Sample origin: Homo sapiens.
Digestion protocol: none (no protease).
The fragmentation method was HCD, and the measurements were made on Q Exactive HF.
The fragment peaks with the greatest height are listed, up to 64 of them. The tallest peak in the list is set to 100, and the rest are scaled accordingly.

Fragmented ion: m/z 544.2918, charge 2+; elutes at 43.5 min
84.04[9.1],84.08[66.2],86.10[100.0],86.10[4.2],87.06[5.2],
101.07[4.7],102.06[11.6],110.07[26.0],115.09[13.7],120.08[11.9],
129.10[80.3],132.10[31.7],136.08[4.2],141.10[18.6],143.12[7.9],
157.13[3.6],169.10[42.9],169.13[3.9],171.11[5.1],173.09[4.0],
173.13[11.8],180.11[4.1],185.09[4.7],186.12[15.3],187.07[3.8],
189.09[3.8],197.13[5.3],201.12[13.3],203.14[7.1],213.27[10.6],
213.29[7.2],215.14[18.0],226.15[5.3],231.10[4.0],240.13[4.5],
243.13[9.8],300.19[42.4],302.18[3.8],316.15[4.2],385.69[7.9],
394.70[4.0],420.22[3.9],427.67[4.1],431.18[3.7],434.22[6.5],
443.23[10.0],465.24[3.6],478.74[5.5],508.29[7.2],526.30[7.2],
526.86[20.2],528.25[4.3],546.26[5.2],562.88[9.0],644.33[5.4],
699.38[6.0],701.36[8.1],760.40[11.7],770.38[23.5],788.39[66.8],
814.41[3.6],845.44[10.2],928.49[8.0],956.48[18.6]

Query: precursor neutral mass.
Taking the proton mass 1.00728 off the m/z and then multiplying by 2 gives 1086.569 Da.

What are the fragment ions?
84.04 immonium E-18 | 86.10 immonium L/I | 102.06 immonium E | 132.10 y1 | 141.10 PA-28 internal | 169.10 PA internal | 185.09 SP internal | 203.14 y2 | 215.14 a2 | 243.13 b2 | 300.19 y3 | 385.69 b8-18^2 | 394.70 b8^2 | 434.22 b9-18^2 | 443.23 b9^2 | 478.74 b10^2 | 644.33 b6 | 701.36 b7 | 760.40 a8 | 770.38 b8-18 | 788.39 b8 | 845.44 y9 | 956.48 b10

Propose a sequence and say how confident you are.
LESRSAGSPAL, 0.99

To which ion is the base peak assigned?
The identity of the m/z 86.10 peak is immonium L/I: the immonium ion of leucine or isoleucine.

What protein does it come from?
Sal-like protein 3 (SALL3, Q9BXA9), residues 886 to 896.

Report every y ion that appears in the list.
y1, y2, y3 and y9.

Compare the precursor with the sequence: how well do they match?
From the calculated m/z, 544.2907, an error of +1.9 ppm follows.